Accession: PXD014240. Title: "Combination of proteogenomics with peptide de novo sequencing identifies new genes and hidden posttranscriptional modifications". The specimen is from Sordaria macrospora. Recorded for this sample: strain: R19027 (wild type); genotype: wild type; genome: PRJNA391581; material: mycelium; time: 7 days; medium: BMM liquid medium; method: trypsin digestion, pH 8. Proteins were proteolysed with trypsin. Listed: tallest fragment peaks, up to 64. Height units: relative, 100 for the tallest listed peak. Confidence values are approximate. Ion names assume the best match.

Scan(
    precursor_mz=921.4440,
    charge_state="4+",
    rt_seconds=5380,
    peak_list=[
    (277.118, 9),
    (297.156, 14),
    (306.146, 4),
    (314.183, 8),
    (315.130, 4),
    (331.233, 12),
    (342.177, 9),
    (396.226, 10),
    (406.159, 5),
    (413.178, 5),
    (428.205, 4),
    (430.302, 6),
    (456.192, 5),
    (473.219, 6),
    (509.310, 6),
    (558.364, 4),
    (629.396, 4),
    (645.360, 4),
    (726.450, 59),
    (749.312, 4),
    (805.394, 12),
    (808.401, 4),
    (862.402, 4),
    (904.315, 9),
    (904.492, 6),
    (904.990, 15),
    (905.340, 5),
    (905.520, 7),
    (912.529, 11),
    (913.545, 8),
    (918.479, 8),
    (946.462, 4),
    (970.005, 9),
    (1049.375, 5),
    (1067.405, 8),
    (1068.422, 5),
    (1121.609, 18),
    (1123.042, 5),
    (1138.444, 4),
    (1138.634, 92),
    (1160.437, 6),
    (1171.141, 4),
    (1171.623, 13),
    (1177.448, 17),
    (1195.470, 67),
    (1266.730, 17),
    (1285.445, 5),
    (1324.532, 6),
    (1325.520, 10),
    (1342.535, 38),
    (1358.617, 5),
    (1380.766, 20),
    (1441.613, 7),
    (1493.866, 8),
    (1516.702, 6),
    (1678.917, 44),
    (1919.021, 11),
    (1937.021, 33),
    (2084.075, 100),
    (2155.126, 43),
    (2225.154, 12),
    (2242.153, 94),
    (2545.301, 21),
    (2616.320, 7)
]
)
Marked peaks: 331.233 y3, 430.302 y4, 558.364 y5, 629.396 y6, 726.450 y7, 912.529 y8, 1138.634 y10, 1266.730 y11, 1380.766 y12, 1493.866 y13, 1678.917 y15, 904.492 y16^2+, 1937.021 y17, 2084.075 y18, 2155.126 y19, 2242.153 y20, 2545.301 y23, 2616.320 y24, 342.177 b4, 473.219 b5, 1067.405 b10, 1138.444 b11, 1195.470 b12, 1342.535 b13, 1441.613 b14, 1121.609 y10-17, 1919.021 y17-18, 2225.154 y20-17, 456.192 b5-17, 1177.448 b12-18, 1324.532 b13-18, 1325.520 b13-17, 314.183 a4, 277.118 int(FE), 297.156 int(PAQ), 306.146 int(SAF), 315.130 int(EGQ), 396.226 int(PAQV), 406.159 int(FEE), 509.310 int(PAQVI)
Rank 1: GQGVMSDNDYAGFVSAFEEGQLNKPEWPAQVIAK 99%
Modified residues: none | Theoretical neutral mass: 3681.7410 Da | Mass error: +1.6 ppm | Backbone bonds with an ion: 22 of 33 | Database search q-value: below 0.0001 | Protein match: Uncharacterized protein (SMACR_05462, A0A8S8ZMA1) | Location: 295-328 | Stretches of unproven order: G1-V4, S6-Y10, G20-Q21, P25-E26, I32-K34